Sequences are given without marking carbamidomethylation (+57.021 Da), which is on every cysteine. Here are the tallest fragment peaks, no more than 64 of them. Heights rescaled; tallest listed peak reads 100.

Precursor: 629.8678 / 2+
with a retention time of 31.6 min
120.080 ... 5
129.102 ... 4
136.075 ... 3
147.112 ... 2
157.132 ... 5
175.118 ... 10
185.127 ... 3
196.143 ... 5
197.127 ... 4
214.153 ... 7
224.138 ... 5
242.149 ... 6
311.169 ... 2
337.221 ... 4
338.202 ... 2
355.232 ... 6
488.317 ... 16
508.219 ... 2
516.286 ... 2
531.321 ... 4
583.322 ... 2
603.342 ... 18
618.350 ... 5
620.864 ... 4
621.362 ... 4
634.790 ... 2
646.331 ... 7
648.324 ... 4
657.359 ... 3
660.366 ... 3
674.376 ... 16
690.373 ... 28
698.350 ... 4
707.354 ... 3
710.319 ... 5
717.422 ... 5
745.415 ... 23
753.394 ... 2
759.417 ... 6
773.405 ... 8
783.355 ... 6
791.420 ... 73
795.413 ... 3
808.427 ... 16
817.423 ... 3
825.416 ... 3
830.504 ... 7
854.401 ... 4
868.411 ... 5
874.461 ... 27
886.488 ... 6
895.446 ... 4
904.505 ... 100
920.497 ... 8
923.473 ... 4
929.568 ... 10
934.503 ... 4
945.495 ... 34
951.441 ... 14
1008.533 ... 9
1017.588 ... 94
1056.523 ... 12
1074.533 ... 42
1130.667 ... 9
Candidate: QLILTSDVITR (almost certain, 99%)
Modified residues: none
Formula: C55H99N15O18
Mass error: -6.5 ppm
Precursor neutral mass: 1257.721 Da
What each peak is:
175.12,y1
214.15,a2
224.14,b2-H2O
242.15,b2
337.22,b3-H2O
338.20,b3-NH3
355.23,b3
488.32,y4
603.34,y5
620.86,parent-H2O(2+)
621.36,parent-H2O(2+) iso1
690.37,y6
773.41,y7-H2O
791.42,y7
886.49,y8-H2O
904.51,y8
1017.59,y9
1130.67,y10

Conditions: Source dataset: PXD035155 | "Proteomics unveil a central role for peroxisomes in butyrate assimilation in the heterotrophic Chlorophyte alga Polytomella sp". Taxonomy: Polytomella sp. SAG 198.80. Experimental condition: strain: SAG 198.80; material: cells; medium: HAP medium with acetate (1 gC/L); time: exponential growth phase. The digest was prepared with trypsin. These spectra were measured on Q Exactive HF.